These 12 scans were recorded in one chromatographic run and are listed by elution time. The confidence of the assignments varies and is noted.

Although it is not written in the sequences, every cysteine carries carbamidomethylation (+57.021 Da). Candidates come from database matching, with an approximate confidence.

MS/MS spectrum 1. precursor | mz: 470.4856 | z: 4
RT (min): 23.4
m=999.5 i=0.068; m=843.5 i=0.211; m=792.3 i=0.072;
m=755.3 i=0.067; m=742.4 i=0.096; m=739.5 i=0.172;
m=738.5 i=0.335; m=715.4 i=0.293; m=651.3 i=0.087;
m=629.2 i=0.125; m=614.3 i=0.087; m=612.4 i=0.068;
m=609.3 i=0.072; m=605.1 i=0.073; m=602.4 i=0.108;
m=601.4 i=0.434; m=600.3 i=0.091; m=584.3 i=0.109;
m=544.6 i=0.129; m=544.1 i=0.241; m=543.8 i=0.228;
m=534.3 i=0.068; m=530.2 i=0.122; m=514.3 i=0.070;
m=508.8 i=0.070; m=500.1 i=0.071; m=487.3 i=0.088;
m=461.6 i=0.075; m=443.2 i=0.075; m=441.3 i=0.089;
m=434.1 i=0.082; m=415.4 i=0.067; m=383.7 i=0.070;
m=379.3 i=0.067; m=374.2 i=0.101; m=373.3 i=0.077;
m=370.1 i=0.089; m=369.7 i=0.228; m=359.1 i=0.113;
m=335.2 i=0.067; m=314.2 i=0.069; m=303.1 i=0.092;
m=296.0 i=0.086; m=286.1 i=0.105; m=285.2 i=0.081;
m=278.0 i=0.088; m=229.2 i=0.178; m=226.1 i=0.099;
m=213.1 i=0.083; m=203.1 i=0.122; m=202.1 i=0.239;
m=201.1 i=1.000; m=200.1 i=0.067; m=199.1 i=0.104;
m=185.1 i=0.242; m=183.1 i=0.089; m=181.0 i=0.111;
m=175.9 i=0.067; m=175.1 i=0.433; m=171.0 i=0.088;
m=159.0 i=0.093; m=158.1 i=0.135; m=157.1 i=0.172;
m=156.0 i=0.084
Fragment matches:
  175.1 y1 +R
  303.1 y2 +K
  530.2 y4 +QV
  601.4 y5 +A
  738.5 y6 +H
  443.2 y7²⁺ +F
  999.5 y8 +N
  544.1 y9²⁺ +S
  609.3 y10²⁺ +M
  229.2 b2 +DI
  792.3 b7
  157.1 y1-H2O
  285.2 y2-H2O
  441.3 b4-H2O
  843.5 b15-H2O²⁺
  201.1 a2
  602.4 y5 M+1
  739.5 y6 M+1
Best hit: DIETTTMSNFHAQVKR picked at isotope +1 [99%]
PTMs: none | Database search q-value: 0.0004

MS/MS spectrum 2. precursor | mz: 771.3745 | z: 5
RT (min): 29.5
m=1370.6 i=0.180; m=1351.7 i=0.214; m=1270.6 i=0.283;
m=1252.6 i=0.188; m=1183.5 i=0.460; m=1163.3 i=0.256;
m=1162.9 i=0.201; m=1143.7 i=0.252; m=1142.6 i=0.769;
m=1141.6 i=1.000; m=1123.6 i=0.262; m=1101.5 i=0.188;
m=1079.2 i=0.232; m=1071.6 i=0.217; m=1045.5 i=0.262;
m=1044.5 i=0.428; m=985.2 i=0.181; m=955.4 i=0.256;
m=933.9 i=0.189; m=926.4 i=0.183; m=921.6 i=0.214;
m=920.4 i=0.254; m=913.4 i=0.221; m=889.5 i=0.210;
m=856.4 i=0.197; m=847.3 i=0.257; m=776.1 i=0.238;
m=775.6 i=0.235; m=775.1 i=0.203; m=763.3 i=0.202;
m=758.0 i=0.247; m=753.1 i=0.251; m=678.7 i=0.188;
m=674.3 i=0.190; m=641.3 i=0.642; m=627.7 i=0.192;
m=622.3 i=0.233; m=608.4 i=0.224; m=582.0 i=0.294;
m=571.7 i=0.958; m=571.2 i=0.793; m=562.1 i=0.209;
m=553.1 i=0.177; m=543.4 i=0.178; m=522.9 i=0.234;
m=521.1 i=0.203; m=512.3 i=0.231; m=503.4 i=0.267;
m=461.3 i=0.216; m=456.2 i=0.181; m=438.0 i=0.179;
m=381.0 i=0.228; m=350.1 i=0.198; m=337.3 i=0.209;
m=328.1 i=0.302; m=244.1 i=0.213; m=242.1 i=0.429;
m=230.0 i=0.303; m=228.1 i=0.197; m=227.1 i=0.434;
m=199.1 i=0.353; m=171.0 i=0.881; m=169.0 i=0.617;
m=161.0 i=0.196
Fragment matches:
  503.4 y4
  1044.5 y9
  522.9 y9²⁺
  1141.6 y10 +P
  571.7 y10²⁺
  1270.6 y11 +E
  1162.9 y21²⁺
  985.2 y27³⁺
  1123.6 y10-H2O
  1252.6 y11-H2O
  1351.7 y12-H2O
  171.0 b2-H2O
  242.1 b3-H2O
  1183.5 b23-H2O²⁺
  161.0 a2
  1045.5 y9 M+1
  1142.6 y10 M+1
Best hit: STAPETAIECTQAPAPASEDEKVVVEPPEGEEKVEK picked at isotope +1 [90%]
PTMs: only the fixed ones | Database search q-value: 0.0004

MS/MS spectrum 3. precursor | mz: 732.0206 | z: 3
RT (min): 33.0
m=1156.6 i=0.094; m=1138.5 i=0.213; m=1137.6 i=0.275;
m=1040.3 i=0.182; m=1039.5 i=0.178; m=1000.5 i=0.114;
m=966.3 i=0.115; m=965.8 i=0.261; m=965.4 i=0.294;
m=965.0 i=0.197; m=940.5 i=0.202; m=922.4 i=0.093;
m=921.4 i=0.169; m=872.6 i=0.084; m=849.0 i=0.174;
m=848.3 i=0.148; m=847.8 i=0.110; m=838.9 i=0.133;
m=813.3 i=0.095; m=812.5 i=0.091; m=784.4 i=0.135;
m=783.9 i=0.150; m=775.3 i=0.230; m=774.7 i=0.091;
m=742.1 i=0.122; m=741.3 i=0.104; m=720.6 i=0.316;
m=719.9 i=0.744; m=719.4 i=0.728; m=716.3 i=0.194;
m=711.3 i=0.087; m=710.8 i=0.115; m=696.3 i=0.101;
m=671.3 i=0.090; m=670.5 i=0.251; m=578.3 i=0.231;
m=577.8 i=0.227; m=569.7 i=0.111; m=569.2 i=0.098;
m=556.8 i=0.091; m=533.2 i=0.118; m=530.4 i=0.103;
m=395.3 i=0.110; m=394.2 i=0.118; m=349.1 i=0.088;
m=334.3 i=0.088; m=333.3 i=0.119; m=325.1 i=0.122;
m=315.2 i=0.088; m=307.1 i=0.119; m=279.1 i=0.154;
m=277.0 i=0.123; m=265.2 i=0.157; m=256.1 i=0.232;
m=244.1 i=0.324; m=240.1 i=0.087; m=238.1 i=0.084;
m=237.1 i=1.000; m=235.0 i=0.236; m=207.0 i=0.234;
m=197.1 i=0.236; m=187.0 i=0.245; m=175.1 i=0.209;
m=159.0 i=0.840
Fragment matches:
  175.1 y1 +R
  716.3 y7
  872.6 y8 +R
  578.3 y11²⁺ +PNA
  719.9 y13²⁺ +PW
  848.3 y15²⁺ +EQ
  921.4 y16²⁺ +F
  965.4 y17²⁺ +S
  265.2 b2 +TY
  1039.5 b8
  530.4 y5-H2O
  237.1 a2
  159.0 imm W
Best hit: TYSFEQPWPNARPATQSGR picked at isotope +1 [98%]
PTMs: none | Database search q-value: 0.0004

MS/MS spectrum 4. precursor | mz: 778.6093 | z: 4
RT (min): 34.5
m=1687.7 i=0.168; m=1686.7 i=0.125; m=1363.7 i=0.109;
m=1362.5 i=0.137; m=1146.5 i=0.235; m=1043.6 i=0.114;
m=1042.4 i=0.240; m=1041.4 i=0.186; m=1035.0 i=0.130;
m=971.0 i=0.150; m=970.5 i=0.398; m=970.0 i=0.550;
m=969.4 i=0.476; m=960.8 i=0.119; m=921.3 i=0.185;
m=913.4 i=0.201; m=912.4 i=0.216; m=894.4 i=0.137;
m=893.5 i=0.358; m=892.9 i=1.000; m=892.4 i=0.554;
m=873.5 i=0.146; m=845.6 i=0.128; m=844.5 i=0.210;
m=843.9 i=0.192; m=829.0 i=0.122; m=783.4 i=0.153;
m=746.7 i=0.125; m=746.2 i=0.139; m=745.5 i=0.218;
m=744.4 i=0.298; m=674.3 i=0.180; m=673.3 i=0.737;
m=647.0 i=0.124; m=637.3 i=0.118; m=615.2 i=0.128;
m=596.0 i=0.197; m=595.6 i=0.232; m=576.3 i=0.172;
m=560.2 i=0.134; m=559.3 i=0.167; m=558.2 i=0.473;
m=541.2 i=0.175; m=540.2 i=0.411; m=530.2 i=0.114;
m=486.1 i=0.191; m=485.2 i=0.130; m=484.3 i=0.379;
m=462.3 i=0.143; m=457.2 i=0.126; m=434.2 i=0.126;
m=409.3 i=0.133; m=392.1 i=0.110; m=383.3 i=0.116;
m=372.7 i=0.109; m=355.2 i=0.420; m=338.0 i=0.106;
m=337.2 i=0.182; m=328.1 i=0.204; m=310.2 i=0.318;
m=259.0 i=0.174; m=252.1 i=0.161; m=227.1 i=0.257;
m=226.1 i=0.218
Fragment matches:
  576.3 y5
  673.3 y6 +P
  337.2 y6²⁺
  744.4 y7 +A
  372.7 y7²⁺
  873.5 y8 +E
  1146.5 y11 +SGE
  1362.5 y13 +SE
  1686.7 y16 +PLN
  843.9 y16²⁺
  892.9 y17²⁺ +P
  595.6 y17³⁺
  921.3 y18²⁺ +G
  969.4 y19²⁺ +P
  647.0 y19³⁺
  1035.0 y20²⁺ +M
  558.2 b5
  783.4 b7 +PQ
  912.4 b8 +E
  1041.4 b9 +E
  457.2 y4-H2O
  1042.4 y10-NH3
  540.2 b5-H2O
  637.3 b6-H2O
  530.2 a5 or y10²⁺
  541.2 b5-H2O M+1
  674.3 y6 M+1
  1043.6 y10-NH3 M+1
  1363.7 y13 M+1
Best hit: MPETVPQEEMPGPPLNSESGEEAPTGRDK picked at isotope +2 [99%]
PTMs: none | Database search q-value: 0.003

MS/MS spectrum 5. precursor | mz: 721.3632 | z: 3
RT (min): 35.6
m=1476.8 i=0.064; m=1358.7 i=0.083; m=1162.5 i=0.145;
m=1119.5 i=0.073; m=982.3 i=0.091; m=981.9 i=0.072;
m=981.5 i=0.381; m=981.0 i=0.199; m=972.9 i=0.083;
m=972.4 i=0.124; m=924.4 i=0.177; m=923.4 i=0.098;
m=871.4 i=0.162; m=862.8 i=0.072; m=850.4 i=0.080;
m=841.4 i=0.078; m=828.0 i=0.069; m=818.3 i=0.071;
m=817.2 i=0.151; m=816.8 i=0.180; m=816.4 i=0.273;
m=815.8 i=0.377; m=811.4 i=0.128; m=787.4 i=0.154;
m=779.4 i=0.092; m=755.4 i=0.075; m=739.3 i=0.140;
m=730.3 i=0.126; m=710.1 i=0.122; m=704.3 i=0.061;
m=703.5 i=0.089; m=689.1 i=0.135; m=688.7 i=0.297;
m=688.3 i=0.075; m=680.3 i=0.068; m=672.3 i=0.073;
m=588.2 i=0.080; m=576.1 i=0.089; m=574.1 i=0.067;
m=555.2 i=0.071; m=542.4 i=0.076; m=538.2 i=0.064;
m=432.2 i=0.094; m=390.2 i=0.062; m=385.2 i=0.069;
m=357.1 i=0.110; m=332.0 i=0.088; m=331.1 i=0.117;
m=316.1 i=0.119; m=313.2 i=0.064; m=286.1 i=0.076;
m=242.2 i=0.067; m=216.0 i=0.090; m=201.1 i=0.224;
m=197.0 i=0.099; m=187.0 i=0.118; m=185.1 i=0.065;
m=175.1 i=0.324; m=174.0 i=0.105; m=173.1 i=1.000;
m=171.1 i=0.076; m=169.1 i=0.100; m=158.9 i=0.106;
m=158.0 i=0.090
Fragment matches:
  175.1 y1 +R
  331.1 y2 +R
  688.7 y11²⁺
  1476.8 y12 +T
  739.3 y12²⁺
  787.4 y13²⁺ +P
  815.8 y14²⁺ +G
  923.4 y16²⁺ +SQ
  981.0 y17²⁺ +D
  201.1 b2 +TV
  316.1 b3 +D
  588.2 b6 +SQG
  158.0 y1-NH3
  313.2 y2-H2O
  555.2 y4-H2O
  703.5 y5-NH3
  1162.5 y9-NH3
  1358.7 y11-NH3
  385.2 b4-H2O
  173.1 a2
Best hit: TVDSQGPTPVCTPTFLERR picked at isotope +1 [99%]
PTMs: only the fixed ones | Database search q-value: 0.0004

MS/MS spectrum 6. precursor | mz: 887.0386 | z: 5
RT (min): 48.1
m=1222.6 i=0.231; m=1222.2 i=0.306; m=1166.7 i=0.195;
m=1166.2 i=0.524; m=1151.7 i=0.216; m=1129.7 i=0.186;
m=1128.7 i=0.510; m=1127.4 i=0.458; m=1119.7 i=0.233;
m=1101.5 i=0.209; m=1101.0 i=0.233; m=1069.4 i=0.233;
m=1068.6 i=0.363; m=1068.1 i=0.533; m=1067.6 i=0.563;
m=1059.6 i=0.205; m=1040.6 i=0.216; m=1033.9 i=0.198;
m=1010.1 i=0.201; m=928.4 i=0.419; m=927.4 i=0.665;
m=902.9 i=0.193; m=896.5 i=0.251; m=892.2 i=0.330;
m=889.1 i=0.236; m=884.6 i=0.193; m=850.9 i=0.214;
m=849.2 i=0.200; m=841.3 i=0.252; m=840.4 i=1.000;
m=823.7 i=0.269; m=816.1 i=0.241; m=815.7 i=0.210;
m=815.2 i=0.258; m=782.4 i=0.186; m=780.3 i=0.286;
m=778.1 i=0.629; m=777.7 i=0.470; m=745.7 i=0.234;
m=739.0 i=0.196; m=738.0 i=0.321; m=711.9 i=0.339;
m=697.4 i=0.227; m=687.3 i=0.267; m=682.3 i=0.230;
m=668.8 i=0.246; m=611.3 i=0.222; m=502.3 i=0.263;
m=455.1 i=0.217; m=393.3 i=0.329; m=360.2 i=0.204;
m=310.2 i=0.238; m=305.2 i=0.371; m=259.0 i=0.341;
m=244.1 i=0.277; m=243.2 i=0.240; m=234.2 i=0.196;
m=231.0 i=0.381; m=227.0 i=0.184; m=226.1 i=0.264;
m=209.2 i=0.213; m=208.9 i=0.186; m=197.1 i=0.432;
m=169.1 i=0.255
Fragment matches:
  234.2 y2 +SK
  305.2 y3 +A
  682.3 y6 +EFT
  840.4 y8 +GT
  927.4 y9 +S
  1040.6 y10 +L
  1127.4 y11 +S
  243.2 b2 +NK
  1067.6 b19²⁺
  777.7 b21³⁺ +PV
  1222.2 b22²⁺ +I
  892.2 b24³⁺ +TE
  226.1 b2-NH3
  815.2 y15²⁺ or b22³⁺
  841.3 y8 M+1
  928.4 y9 M+1
Best hit: NKGNVQNIHKEDKPLSLSMPVITEEEENESLSGTEFTASK picked at isotope +1 [70%] or NKGNVQN[Deamidated]IHKEDKPLSLSMPVITEEEENESLSGTEFTASK [5%]

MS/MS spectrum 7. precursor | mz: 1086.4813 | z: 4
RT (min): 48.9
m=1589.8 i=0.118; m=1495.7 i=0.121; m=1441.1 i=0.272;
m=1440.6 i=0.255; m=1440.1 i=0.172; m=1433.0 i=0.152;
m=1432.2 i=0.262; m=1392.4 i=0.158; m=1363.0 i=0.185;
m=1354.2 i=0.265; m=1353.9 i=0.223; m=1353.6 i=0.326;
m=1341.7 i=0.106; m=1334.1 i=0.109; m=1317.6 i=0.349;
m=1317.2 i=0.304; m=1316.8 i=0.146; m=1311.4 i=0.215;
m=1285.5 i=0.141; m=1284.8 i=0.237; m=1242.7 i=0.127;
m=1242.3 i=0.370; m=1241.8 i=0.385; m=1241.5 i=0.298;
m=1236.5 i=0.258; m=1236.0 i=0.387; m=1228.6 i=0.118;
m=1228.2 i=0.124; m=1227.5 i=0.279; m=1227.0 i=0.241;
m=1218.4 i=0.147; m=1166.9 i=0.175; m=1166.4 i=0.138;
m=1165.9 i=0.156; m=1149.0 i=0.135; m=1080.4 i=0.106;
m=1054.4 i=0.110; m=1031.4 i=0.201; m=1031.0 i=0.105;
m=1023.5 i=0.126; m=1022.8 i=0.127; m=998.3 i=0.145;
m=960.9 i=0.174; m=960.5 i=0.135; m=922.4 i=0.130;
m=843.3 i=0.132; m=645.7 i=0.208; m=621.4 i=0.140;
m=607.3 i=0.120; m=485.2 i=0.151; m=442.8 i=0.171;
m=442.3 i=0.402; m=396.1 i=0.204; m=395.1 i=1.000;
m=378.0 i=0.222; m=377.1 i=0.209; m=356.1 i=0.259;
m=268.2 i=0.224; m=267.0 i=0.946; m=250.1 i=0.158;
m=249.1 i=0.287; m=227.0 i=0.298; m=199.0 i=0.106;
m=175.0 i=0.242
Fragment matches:
  175.0 y1 +R
  607.3 y4 +YIR
  442.3 y6²⁺ +FE
  998.3 y7 +D
  645.7 y9²⁺ +YE
  1031.0 y15²⁺
  1227.5 y18²⁺ +YND
  1284.8 y19²⁺ +D
  1440.6 y22²⁺ +PTL
  960.5 y22³⁺
  1165.9 y27³⁺
  1241.5 y29³⁺ +PE
  1316.8 y31³⁺ +PE
  267.0 b2 +EH
  395.1 b3 +Q
  249.1 b2-H2O
  377.1 b3-H2O
  378.0 b3-NH3
  1317.6 b11-H2O or b22-H2O²⁺
  396.1 b3 M+1
Best hit: EHQPEPEEETEQPTLDYNDQIEREDYEDFEYIRR picked at isotope +1 [85%]
PTMs: none | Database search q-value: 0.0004

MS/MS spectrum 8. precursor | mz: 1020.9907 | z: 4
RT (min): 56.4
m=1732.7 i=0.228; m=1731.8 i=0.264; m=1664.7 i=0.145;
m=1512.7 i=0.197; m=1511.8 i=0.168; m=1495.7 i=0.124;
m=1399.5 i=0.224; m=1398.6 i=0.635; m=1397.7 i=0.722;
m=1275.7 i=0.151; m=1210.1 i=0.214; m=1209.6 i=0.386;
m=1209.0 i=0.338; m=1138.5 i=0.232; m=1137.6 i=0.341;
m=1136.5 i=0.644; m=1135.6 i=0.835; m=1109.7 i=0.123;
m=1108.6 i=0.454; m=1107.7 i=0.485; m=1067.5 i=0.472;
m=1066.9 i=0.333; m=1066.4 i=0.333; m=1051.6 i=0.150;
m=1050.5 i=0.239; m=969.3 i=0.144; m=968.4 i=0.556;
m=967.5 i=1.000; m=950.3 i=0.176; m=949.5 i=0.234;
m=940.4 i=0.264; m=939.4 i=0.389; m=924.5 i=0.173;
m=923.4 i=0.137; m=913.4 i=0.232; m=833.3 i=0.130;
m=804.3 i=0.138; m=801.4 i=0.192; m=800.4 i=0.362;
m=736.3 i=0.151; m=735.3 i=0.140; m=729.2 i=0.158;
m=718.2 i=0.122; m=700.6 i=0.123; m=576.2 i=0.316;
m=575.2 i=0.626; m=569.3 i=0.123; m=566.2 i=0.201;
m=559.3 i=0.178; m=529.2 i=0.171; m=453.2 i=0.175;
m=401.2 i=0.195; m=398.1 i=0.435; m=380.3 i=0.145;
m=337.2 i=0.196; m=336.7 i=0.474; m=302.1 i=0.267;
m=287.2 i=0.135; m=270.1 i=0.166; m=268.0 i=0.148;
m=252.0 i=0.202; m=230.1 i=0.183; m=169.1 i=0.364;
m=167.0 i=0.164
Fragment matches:
  566.2 y4
  800.4 y6 +AY
  401.2 y6²⁺
  913.4 y7 +L
  1050.5 y8 +H
  1137.6 y9 +S
  569.3 y9²⁺
  1397.7 y11 +PY
  1512.7 y12 +N[Deamidated]
  1067.5 y18²⁺
  1209.6 y21²⁺ +PST
  575.2 b5
  336.7 b6²⁺ +P
  967.5 b9 +PPT
  1135.6 b11 +PA
  924.5 b18²⁺
  1495.7 y12-NH3
  949.5 b9-H2O
  576.2 b5 M+1
  801.4 y6 M+1
  950.3 b9-H2O M+1
  968.4 b9 M+1
  1051.6 y8 M+1
  1136.5 b11 M+1
  1138.5 y9 M+1
  1398.6 y11 M+1
Best hit: RPSYAPPPTPAPATQMPSTPGFVGYN[Deamidated]PYSHLAYNNYR [55%] or RPSYAPPPTPAPATQMPSTPGFVGYNPYSHLAYNNYR picked at isotope +1 [30%] or RPSYAPPPTPAPATQ[Deamidated]MPSTPGFVGYNPYSHLAYNNYR [5%]

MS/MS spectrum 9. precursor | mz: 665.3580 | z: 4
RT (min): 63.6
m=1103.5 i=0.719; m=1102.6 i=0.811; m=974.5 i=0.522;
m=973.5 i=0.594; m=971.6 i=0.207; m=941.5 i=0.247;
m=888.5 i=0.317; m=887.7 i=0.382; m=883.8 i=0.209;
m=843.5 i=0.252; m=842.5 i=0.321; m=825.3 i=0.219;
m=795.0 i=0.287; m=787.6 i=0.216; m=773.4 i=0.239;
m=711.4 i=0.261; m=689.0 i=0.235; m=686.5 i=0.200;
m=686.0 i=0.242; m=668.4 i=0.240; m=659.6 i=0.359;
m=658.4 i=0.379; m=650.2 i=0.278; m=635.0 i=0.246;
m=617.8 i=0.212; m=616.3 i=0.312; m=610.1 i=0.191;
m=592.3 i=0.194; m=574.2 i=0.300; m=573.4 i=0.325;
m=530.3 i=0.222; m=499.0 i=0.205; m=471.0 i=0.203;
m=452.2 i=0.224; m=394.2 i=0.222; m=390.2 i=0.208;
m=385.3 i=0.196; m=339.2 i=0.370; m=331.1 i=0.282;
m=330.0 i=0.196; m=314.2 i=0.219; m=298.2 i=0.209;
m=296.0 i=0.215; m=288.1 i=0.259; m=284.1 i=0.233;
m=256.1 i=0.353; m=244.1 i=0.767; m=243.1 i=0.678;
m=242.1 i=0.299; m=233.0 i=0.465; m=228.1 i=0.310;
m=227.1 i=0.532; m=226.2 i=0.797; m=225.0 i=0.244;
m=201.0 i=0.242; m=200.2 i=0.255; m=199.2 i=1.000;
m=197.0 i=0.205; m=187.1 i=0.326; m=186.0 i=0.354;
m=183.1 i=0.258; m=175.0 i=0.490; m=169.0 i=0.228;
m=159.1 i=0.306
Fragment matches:
  244.1 y2 +PK
  331.1 y3 +S
  573.4 y5 +NK
  686.5 y6 +L
  842.5 y8 +GV
  971.6 y9 +E
  616.3 y11²⁺ +PY
  243.1 b2 +QN
  314.2 b3 +A
  668.4 y6-H2O
  394.2 b4-NH3
  226.2 y2-H2O or b2-NH3
  617.8 y17³⁺ or b11-H2O²⁺
  159.1 imm W
Best hit: QNAPWPLKLGFSSPYEGVLNKSPK picked at isotope +1 [90%]
PTMs: none | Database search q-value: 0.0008

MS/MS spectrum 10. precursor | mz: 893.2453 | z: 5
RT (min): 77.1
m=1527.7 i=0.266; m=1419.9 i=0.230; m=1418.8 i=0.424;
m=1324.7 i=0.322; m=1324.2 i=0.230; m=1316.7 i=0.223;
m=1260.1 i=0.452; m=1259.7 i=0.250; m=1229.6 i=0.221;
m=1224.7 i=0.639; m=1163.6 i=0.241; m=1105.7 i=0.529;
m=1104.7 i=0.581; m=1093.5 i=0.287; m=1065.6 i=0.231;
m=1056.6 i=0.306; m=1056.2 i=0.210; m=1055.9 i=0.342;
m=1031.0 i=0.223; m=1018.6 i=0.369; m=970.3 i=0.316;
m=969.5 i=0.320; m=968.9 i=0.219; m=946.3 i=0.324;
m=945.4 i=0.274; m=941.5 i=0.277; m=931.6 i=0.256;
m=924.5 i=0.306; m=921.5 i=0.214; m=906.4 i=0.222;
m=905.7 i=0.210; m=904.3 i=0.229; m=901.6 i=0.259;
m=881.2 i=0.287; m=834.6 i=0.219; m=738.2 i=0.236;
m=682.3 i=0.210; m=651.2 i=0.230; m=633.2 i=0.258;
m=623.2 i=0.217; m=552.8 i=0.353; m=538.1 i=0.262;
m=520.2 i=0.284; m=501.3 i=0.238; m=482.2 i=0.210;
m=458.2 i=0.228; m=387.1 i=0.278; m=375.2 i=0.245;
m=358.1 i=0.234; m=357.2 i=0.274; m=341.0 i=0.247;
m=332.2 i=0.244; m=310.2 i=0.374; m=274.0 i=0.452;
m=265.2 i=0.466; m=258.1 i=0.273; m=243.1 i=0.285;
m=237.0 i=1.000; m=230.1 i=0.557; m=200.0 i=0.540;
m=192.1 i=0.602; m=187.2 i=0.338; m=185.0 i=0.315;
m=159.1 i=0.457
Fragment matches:
  310.2 y2 +YK
  906.4 y7
  1104.7 y9 +PT
  552.8 y9²⁺
  1418.8 y12 +QAD
  1260.1 y22²⁺
  1324.2 y23²⁺ +E
  945.4 y24³⁺ +W
  968.9 y25³⁺ +A
  1055.9 y27³⁺ +LF
  265.2 b2 +YT
  538.1 b5 +GDT
  651.2 b6 +I
  738.2 b7 +S
  520.2 b5-H2O
  237.0 a2
  159.1 imm W
  1419.9 y12 M+1
Best hit: YTGDTISMAQTQLFAWEAYDKGSEVHLQADPTKLELLYK picked at isotope +1 [90%]
PTMs: none | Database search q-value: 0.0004

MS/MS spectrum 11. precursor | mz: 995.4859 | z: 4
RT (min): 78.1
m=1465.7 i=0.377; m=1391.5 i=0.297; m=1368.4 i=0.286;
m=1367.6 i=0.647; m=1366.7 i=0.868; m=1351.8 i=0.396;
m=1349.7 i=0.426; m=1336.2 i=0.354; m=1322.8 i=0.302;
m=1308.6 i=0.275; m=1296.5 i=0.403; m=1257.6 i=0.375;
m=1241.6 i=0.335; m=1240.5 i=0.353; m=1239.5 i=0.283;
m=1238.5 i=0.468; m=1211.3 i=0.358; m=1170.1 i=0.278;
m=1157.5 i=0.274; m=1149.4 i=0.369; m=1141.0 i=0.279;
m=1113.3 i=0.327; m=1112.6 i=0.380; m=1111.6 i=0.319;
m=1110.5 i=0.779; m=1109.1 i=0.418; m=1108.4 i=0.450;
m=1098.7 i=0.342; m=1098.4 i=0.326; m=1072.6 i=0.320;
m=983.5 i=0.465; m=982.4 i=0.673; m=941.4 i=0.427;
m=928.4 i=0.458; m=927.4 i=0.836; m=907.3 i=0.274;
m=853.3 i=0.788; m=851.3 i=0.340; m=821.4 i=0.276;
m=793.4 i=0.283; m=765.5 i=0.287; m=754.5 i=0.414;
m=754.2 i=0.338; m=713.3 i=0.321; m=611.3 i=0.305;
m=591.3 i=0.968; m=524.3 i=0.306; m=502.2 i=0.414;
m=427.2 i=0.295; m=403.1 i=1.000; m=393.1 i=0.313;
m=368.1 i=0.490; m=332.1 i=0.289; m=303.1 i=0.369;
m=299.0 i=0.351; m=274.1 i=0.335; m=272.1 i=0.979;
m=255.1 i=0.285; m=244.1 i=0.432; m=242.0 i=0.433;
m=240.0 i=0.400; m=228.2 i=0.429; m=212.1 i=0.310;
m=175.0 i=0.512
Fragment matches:
  175.0 y1 +R
  272.1 y2 +P
  403.1 y3 +M
  591.3 y5 +GM
  754.2 y6 +Y
  853.3 y7 +V
  427.2 y7²⁺
  982.4 y8 +E
  1110.5 y9 +Q
  1238.5 y10 +Q
  1366.7 y11 +Q
  1465.7 y12 +V
  1112.6 y19²⁺
  1170.1 y31³⁺
  821.4 b15²⁺
  1157.5 b21²⁺
  1257.6 b23²⁺ +QA
  255.1 y2-NH3
  793.4 b7-H2O or b14²⁺
  983.5 y8 M+1
  1111.6 y9 M+1
  1239.5 y10 M+1
  1367.6 y11 M+1
Best hit: LKDINKVAEDLESEGLMAEEVQAVQQQEVYGMMPR picked at isotope +1 [60%] or LKDIN[Deamidated]KVAEDLESEGLMAEEVQAVQQQEVYGMMPR [15%] or LKDINKVAEDLESEGLMAEEVQ[Deamidated]AVQQQEVYGMMPR [5%]

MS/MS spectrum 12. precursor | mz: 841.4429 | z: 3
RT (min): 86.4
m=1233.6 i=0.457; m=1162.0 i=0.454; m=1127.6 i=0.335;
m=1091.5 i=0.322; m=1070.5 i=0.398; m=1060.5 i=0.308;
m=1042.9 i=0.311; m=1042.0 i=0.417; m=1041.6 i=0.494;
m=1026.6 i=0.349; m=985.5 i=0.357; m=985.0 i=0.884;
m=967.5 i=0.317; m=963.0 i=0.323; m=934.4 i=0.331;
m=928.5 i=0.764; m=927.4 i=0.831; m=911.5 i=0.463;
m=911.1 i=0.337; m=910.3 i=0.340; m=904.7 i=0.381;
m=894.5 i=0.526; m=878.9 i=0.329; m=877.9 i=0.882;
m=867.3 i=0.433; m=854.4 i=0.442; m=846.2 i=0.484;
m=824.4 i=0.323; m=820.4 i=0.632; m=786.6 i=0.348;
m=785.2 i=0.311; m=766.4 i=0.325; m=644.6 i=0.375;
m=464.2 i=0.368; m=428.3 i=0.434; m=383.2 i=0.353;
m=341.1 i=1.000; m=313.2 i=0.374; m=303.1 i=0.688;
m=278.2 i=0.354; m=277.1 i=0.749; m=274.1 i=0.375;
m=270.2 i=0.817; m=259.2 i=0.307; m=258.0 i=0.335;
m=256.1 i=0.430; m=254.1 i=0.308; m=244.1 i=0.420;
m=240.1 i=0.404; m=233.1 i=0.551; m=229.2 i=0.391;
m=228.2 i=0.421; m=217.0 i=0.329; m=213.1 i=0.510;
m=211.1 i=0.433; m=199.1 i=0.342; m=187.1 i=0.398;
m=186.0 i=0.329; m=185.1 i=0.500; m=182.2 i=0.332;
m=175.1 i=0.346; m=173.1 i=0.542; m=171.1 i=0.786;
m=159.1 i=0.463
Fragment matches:
  175.1 y1 +R
  820.4 y14²⁺
  877.9 y15²⁺ +D
  985.0 y17²⁺ +VD
  1041.6 y18²⁺ +L
  1091.5 y19²⁺ +V
  171.1 b2 +AV
  270.2 b3 +V
  341.1 b4 +A
  1070.5 b11
Best hit: AVVAVLVDDTSSEVLDELYRATR picked at isotope +1 [90%]
PTMs: none | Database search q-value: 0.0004

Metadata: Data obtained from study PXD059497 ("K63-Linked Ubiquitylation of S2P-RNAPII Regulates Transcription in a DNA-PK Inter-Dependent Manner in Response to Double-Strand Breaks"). This sample is of Homo sapiens origin. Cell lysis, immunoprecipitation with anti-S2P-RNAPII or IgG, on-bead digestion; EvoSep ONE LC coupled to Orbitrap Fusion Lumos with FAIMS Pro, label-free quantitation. Proteolysis: trypsin. The peptide ions were fragmented by HCD; the mass spectrometer was Orbitrap Fusion Lumos. Fragment tolerance: 0.5 m/z.